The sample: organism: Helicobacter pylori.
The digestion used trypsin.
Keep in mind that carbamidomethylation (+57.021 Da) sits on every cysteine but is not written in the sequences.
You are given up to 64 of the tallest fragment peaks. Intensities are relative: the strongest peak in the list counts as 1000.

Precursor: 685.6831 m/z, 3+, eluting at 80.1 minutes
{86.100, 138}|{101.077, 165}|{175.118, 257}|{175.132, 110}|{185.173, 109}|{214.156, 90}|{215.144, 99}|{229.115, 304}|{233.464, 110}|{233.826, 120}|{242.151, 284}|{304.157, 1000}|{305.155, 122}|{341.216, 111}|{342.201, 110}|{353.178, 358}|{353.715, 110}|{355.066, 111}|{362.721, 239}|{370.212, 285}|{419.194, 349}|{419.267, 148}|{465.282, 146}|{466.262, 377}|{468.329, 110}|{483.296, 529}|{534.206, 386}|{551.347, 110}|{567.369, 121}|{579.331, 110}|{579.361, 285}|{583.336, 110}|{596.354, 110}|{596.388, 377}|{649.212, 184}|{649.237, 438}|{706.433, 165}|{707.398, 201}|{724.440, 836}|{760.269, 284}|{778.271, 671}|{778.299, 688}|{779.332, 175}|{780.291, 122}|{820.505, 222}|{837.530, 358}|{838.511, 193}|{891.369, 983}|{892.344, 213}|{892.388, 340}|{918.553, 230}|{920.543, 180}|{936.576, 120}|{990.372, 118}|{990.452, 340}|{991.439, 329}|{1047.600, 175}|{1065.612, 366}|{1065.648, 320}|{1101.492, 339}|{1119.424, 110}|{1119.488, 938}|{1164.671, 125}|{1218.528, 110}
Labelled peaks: 304.157: y2, 891.369: y7, 1119.488: y9, 724.440: b6, 778.271: y6, 483.296: b4, 649.237: y5, 534.206: y4, 466.262: b4-17, 596.388: b5, 353.178: b3-17, 837.530: b7, 419.194: y3, 990.452: y8, 1101.492: y9-18, 1065.648: b9, 370.212: b3, 579.361: b5-17, 242.151: b2, 760.269: y6-18, 175.118: y1, 820.505: b7-17, 707.398: b6-17, 1047.600: b9-18, 706.433: b6-18, 465.282: b4-18, 86.100: immonium L/I, 936.576: b8, 1218.528: y10, 214.156: a2
Candidate sequences:
1. QLQLIQLVEVLEDDDER, almost certain, 99%
Theoretical neutral mass: 2054.0532 Da
Share of listed intensity explained: 65%
Bond coverage: 15 of 16
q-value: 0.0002
Observed mass: 2054.027 Da